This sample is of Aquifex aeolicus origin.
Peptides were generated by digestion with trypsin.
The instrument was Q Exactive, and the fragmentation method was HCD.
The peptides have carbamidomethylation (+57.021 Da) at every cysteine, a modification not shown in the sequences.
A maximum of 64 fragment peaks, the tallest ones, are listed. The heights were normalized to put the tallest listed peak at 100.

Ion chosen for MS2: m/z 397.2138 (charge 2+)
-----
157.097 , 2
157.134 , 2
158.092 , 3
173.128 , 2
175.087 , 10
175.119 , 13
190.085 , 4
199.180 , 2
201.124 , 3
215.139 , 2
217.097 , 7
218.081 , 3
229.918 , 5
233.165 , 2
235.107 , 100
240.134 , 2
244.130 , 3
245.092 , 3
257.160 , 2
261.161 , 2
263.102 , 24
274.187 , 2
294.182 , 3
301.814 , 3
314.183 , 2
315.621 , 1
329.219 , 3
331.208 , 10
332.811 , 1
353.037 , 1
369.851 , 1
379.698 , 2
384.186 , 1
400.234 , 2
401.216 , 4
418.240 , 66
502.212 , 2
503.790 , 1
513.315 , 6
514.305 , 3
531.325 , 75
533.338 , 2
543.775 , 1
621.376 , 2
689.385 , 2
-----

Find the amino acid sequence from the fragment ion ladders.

Precursor record: m/z 397.2138 | charge 2+ | neutral mass 792.413 Da.

From the C-terminus, the y series, with water plus one proton (19.018) as its origin:
y1 175.119: +156.101 = R
y2 274.187: +99.068 = V
y3 331.208: +57.021 = G
y4 418.240: +87.032 = S
y5 531.325: +113.085 = L/I
MH+ - last y ion: 262.10 = a gap that could be D + F, or M + M

So far the sequence reads [gap 262.10]LSGVR, with masses in place of the unread parts. I and L are not distinguished.

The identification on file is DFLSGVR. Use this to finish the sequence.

DF accounts for the 262.10 gap (calc. 262.095).
The whole peptide comes to 792.413 Da, against 792.413 measured.

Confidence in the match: 0.99
Peaks accounted for:
- int GV, 157.097
- y(1)-17, 158.092
- int LS-28, 173.128
- y(1), 175.119
- int LS, 201.124
- int FL-28, 233.165
- a(2), 235.107
- int SGV, 244.130
- b(2)-18, 245.092
- y(2)-17, 257.160
- int FL, 261.161
- b(2), 263.102
- y(2), 274.187
- y(3)-17, 314.183
- y(3), 331.208
- y(4)-18, 400.234
- y(4)-17, 401.216
- y(4), 418.240
- y(5)-18, 513.315
- y(5), 531.325